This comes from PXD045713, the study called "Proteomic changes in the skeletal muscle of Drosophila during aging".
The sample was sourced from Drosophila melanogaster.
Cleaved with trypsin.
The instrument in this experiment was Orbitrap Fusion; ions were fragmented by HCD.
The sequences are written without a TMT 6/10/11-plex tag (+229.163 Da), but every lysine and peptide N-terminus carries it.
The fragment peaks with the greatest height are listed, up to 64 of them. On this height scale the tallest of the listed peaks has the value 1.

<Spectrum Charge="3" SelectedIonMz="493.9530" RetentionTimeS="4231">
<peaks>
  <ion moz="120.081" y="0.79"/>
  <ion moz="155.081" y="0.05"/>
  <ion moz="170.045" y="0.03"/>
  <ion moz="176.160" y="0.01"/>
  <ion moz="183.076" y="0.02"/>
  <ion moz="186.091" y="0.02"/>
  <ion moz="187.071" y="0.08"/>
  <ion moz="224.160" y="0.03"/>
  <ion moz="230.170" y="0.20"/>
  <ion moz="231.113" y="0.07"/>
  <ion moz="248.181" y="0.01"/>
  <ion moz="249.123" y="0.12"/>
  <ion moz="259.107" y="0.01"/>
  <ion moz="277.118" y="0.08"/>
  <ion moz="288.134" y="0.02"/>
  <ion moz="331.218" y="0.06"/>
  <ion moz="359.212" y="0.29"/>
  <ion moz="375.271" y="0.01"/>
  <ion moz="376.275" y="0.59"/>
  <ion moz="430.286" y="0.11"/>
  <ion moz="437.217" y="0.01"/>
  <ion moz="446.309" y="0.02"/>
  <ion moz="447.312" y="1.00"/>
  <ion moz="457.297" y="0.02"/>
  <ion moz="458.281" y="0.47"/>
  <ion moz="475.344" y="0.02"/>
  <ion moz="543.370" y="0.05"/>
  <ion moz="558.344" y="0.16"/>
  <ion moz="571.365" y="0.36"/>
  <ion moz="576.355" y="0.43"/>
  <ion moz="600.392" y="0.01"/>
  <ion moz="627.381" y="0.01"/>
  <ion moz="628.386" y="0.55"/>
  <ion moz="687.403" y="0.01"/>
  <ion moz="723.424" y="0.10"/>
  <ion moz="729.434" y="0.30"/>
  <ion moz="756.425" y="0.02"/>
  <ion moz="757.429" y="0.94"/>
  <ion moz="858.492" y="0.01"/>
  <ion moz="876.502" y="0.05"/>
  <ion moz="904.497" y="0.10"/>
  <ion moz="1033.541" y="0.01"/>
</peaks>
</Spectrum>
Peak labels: 447.31 y2+, 757.43 b5+, 120.08 F immonium, 376.28 y1+, 628.39 b4+, 458.28 b2+, 576.36 y3+, 571.37 b3+, 729.43 a5+, 359.21 b1+, 230.17 tag ion, 558.34 y3-H2O+, 249.12 int. EF-CO, 430.29 a2+, 904.50 b6+, 723.42 y4+, 277.12 int. EF, 187.07 int. GE, 331.22 a1+, 876.50 a6+, 543.37 a3+, 224.16 y2++, 600.39 a4+, 259.11 int. EF-H2O, 1033.54 b7+
Shortlist:
#1 EVLGEFEAK, probability 0.99
Modifications: only the fixed ones | Formula: C62[13C]8H112N12[15N]2O20 | Mass error: -1.0 ppm | Share of listed intensity explained: 95% | Bond coverage: 8 of 8 | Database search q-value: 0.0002 | Precursor neutral mass: 1478.837 Da | Order not shown by the fragments: none